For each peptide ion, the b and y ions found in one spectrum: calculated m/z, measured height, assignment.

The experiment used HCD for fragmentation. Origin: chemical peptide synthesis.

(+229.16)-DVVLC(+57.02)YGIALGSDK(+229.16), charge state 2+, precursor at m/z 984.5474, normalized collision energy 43
345.197/100.0(b1) 376.276/57.0(y1)
444.266/86.0(b2) 491.303/8.0(y2)
543.334/71.0(b3) 578.335/6.0(y3)
635.356/21.0(y4) 656.418/31.0(b4)
748.440/10.0(y5) 816.449/16.0(b5)
819.477/13.0(y6) 932.561/2.0(y7)
979.512/4.0(b6) 989.583/6.0(y8)
1036.533/15.0(b7) 1149.618/4.0(b8)
1152.646/3.0(y9) 1220.655/2.0(b9)
1425.761/2.0(y11)

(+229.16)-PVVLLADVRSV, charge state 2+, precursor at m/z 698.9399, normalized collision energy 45
118.086/2.0(y1) 205.118/8.0(y2)
327.223/3.0(b1) 361.219/51.0(y3)
426.291/42.0(b2) 460.288/100.0(y4)
525.360/45.0(b3) 575.315/2.0(y5)
638.444/35.0(b4) 646.352/2.0(y6)
751.528/10.0(b5) 759.436/2.0(y7)
822.565/4.0(b6) 872.520/4.0(y8)
937.592/15.0(b7) 971.588/3.0(y9)
1070.657/1.0(y10)

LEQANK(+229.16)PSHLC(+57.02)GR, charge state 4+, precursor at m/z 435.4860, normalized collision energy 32
175.119/19.0(y1) 232.140/6.0(y2)
243.134/25.0(b2) 321.661/37.0(y5++)
365.177/9.0(y6++) 392.171/33.0(y3)
395.224/12.0(y8+++) 413.703/57.0(y7++)
433.238/22.0(y9+++) 456.917/35.0(y10+++)
499.603/18.0(y11+++) 505.255/66.0(y4)
542.617/15.0(y12+++) 592.332/19.0(y8++)
642.314/30.0(y5) 649.353/35.0(y9++)
684.872/38.0(y10++) 729.346/25.0(y6)
826.399/100.0(y7)

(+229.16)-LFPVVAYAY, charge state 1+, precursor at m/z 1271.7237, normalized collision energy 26
343.254/21.0(b1) 490.323/77.0(b2)
586.287/1.0(y5) 587.375/6.0(b3)
686.444/53.0(b4) 782.408/19.0(y7)
785.512/89.0(b5) 856.549/100.0(b6)
929.477/17.0(y8) 1019.613/94.0(b7)
1090.650/88.0(b8)

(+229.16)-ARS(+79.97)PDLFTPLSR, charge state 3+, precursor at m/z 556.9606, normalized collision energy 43
175.119/86.0(y1) 229.158/100.0(b2++)
236.648/12.0(y4++) 262.151/16.0(y2)
301.207/23.0(b1) 312.657/32.0(b3++)
360.706/3.0(y6++) 375.235/12.0(y3)
418.697/60.0(b5++) 457.308/9.0(b2)
472.288/80.0(y4) 475.239/14.0(b6++)
548.773/6.0(b7++) 573.336/25.0(y5)
599.297/3.0(b8++) 720.404/29.0(y6)
833.488/38.0(y7) 948.515/4.0(y8)
1045.568/16.0(y9)

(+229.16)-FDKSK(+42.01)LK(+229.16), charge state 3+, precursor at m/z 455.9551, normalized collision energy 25
245.184/2.0(y2++) 310.684/6.0(b3++)
330.236/6.0(y3++) 354.200/2.0(b4++)
373.752/8.0(y4++) 376.276/61.0(y1)
439.253/22.0(b5++) 489.360/100.0(y2)
495.795/5.0(b6++) 620.361/18.0(b3)
659.465/7.0(y3) 707.393/6.0(b4)
746.497/3.0(y4) 877.498/2.0(b5)

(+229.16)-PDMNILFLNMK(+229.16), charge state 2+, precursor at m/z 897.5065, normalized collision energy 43
376.276/43.0(y1) 442.250/100.0(b2)
507.316/21.0(y2) 573.290/23.0(b3)
621.359/25.0(y3) 687.333/99.0(b4)
734.443/17.0(y4) 800.417/50.0(b5)
881.512/17.0(y5) 913.501/41.0(b6)
994.596/9.0(y6) 1060.570/15.0(b7)
1173.654/5.0(b8) 1287.697/3.0(b9)

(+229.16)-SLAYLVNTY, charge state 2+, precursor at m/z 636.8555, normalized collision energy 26
182.081/8.0(y1) 283.129/19.0(y2)
397.172/6.0(y3) 430.286/2.0(b2)
501.323/10.0(b3) 609.324/3.0(y5)
664.387/46.0(b4) 777.471/100.0(b5)
876.539/96.0(b6) 990.582/34.0(b7)
1091.630/3.0(b8)

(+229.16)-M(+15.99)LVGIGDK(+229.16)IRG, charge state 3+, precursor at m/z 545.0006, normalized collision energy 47
232.140/13.0(y2) 345.224/11.0(y3)
351.745/100.0(y4++) 377.206/21.0(b1)
409.258/7.0(y5++) 437.769/8.0(y6++)
490.290/18.0(b2) 494.311/9.0(y7++)
522.822/19.0(y8++) 572.356/25.0(y9++)
589.358/5.0(b3) 628.898/22.0(y10++)
646.380/10.0(b4) 702.482/13.0(y4)
817.509/5.0(y5) 874.531/20.0(y6)
987.615/11.0(y7) 1044.636/35.0(y8)
1143.705/14.0(y9)

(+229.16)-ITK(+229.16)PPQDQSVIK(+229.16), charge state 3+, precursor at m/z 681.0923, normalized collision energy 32
343.254/15.0(b1) 376.276/21.0(y1)
401.284/34.0(b3++) 444.302/6.0(b2)
449.810/4.0(b4++) 489.360/19.0(y2)
562.366/17.0(b6++) 588.428/11.0(y3)
619.879/100.0(b7++) 620.859/29.0(y9++)
683.908/17.0(b8++) 727.424/17.0(b9++)
776.959/20.0(b10++) 799.488/9.0(y10++)
801.560/13.0(b3) 803.519/39.0(y5)
833.501/12.0(b11++) 850.011/25.0(y11++)
918.546/12.0(y6) 1046.604/3.0(y7)
1143.657/7.0(y8) 1238.751/2.0(b7)
1240.710/29.0(y9)

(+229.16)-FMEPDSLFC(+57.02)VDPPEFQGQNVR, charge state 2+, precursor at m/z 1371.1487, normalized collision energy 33
175.119/3.0(y1) 377.239/8.0(b1)
508.279/8.0(b2) 573.310/2.0(y5)
637.322/25.0(b3) 701.369/1.0(y6)
734.374/1.0(b4) 848.437/5.0(y7)
849.401/17.0(b5) 936.433/4.0(b6)
977.480/1.0(y8) 1049.517/6.0(b7)
1074.533/2.0(y9) 1171.585/100.0(y10)
1196.586/3.0(b8) 1286.612/2.0(y11)
1356.617/2.0(b9) 1455.685/1.0(b10)
1570.712/21.0(b11)

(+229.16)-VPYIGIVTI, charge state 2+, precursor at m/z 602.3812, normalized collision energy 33
132.102/6.0(y1) 233.150/36.0(y2)
329.239/20.0(b1) 332.218/3.0(y3)
589.355/18.0(b3) 702.439/14.0(b4)
759.460/100.0(b5) 872.544/66.0(b6)
971.613/19.0(b7)